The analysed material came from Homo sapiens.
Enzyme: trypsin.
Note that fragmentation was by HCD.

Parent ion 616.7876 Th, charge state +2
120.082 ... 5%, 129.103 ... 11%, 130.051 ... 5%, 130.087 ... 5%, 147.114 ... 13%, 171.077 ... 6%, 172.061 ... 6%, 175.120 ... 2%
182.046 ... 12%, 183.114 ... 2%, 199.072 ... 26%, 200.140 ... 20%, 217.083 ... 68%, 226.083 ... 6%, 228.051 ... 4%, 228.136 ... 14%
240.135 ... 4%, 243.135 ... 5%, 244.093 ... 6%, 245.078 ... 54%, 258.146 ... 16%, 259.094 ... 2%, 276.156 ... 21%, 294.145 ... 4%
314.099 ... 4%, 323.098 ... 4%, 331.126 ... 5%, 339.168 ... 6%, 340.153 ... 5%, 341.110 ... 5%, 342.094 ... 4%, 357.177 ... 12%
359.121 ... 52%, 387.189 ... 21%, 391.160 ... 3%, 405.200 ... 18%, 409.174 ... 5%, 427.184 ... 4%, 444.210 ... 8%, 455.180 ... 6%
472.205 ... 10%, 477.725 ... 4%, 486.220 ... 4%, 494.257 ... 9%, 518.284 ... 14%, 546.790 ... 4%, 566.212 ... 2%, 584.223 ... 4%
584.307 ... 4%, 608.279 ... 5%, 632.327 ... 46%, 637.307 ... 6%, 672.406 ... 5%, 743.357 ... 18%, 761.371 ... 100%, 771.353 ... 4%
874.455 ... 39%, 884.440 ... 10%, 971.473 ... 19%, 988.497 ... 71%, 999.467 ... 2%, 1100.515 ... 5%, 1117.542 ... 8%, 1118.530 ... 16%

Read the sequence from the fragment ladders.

Precursor m/z = 616.7876, charge = 2+, neutral mass = 1231.561 Da.

y ladder (C-terminus first), start = water + proton (19.018):
y1 147.114: +128.096 = K
y2 276.156: +129.042 = E
y3 405.200: +129.044 = E
y4 518.284: +113.084 = L/I
y5 632.327: +114.043 = N
y6 761.371: +129.044 = E
y7 874.455: +113.084 = L/I
y8 988.497: +114.042 = N
y9 1117.542: +129.045 = E
From the last y ion to the whole peptide (MH+): 115.03 = tentatively D

b series from the N-terminal end, starting value H+ (1.007):
b2 245.078: +244.071 = a gap that may be D + E, or M(+15.99) + P (this step gives no order)
b3 359.121: +114.043 = N
b4 472.205: +113.084 = L/I

Together the steps give <115.03>ENLENLEEK, with each open stretch written as its mass. I and L are not distinguished.

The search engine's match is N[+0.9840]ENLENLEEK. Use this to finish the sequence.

The gap of 115.03 is N[+0.9840], calculated 115.027.
Whole peptide: calculated 1231.557 Da, measured 1231.561.

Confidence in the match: almost certain
Assigned peaks: y1-H2O 129.103; y1-NH3 130.087; y1 147.114; internal-NL-CO 200.140; a2 217.083; internal-EN-H2O 226.083; b2-NH3 228.051; internal-NL 228.136; internal-LE 243.135; internal-EN 244.093; b2 245.078; y2-H2O 258.146; internal-EE 259.094; y2 276.156; a3 331.126; internal-ENL-H2O 339.168; b3-H2O 341.110; b3-NH3 342.094; internal-ENL 357.177; b3 359.121; y3-H2O 387.189; y3 405.200; a4 444.210; b4-NH3 455.180; b4 472.205; internal-ENLE 486.220; y4 518.284; b5-NH3 584.223; p-NH3(2+) 608.279; y5 632.327; y6-H2O 743.357; y6 761.371; y7 874.455; y8-NH3 971.473; y8 988.497; y9-NH3 1100.515; y9 1117.542